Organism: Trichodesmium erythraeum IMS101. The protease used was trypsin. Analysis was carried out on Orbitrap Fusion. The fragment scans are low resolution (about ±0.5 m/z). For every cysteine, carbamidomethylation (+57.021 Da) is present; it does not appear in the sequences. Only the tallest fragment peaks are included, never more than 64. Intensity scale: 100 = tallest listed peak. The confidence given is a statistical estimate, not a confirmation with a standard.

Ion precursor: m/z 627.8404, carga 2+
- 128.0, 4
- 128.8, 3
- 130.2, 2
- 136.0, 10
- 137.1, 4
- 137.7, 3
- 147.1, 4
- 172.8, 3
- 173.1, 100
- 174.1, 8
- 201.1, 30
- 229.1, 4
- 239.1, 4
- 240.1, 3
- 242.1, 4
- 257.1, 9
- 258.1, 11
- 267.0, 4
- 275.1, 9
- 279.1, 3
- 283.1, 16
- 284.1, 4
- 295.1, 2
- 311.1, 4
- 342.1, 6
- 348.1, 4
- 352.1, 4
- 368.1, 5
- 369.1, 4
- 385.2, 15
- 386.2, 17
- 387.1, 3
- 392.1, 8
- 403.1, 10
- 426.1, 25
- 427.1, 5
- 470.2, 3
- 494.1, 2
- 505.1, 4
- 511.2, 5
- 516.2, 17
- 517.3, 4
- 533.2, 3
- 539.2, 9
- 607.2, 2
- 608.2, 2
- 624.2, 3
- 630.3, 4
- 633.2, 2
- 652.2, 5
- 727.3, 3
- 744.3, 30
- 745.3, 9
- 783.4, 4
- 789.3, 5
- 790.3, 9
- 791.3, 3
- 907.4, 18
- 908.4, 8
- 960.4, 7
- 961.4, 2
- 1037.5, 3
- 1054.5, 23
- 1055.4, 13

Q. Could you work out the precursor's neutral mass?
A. In daltons, 1253.666, from (m/z − 1.00728) × 2.

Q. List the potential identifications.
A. TVFYDLLQQK 0.99

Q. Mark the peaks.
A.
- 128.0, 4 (unassigned)
- 128.8, 3 (unassigned)
- 130.2, 2 (unassigned)
- 136.0, 10 (immonium Y)
- 137.1, 4 (unassigned)
- 137.7, 3 (unassigned)
- 147.1, 4 (y1+)
- 172.8, 3 (unassigned)
- 173.1, 100 (a2+)
- 174.1, 8 (unassigned)
- 201.1, 30 (b2+)
- 229.1, 4 (unassigned)
- 239.1, 4 (unassigned)
- 240.1, 3 (unassigned)
- 242.1, 4 (unassigned)
- 257.1, 9 (y2-H2O+)
- 258.1, 11 (y2-NH3+)
- 267.0, 4 (unassigned)
- 275.1, 9 (y2+)
- 279.1, 3 (unassigned)
- 283.1, 16 (unassigned)
- 284.1, 4 (unassigned)
- 295.1, 2 (unassigned)
- 311.1, 4 (unassigned)
- 342.1, 6 (unassigned)
- 348.1, 4 (b3+)
- 352.1, 4 (unassigned)
- 368.1, 5 (unassigned)
- 369.1, 4 (unassigned)
- 385.2, 15 (y3-H2O+)
- 386.2, 17 (y3-NH3+)
- 387.1, 3 (y3-NH3+ iso1)
- 392.1, 8 (unassigned)
- 403.1, 10 (y3+)
- 426.1, 25 (unassigned)
- 427.1, 5 (unassigned)
- 470.2, 3 (unassigned)
- 494.1, 2 (unassigned)
- 505.1, 4 (unassigned)
- 511.2, 5 (b4+)
- 516.2, 17 (y4+)
- 517.3, 4 (y4+ iso1)
- 533.2, 3 (unassigned)
- 539.2, 9 (unassigned)
- 607.2, 2 (unassigned)
- 608.2, 2 (unassigned)
- 624.2, 3 (unassigned)
- 630.3, 4 (unassigned)
- 633.2, 2 (unassigned)
- 652.2, 5 (unassigned)
- 727.3, 3 (y6-NH3+)
- 744.3, 30 (y6+)
- 745.3, 9 (y6+ iso1)
- 783.4, 4 (unassigned)
- 789.3, 5 (unassigned)
- 790.3, 9 (unassigned)
- 791.3, 3 (unassigned)
- 907.4, 18 (y7+)
- 908.4, 8 (y7+ iso1)
- 960.4, 7 (unassigned)
- 961.4, 2 (unassigned)
- 1037.5, 3 (y8-NH3+)
- 1054.5, 23 (y8+)
- 1055.4, 13 (y8+ iso1)

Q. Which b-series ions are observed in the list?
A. b2, b3 and b4.

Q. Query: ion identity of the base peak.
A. m/z 173.1, ion a2+, the first 2 residues (TV), charge 1+, minus CO.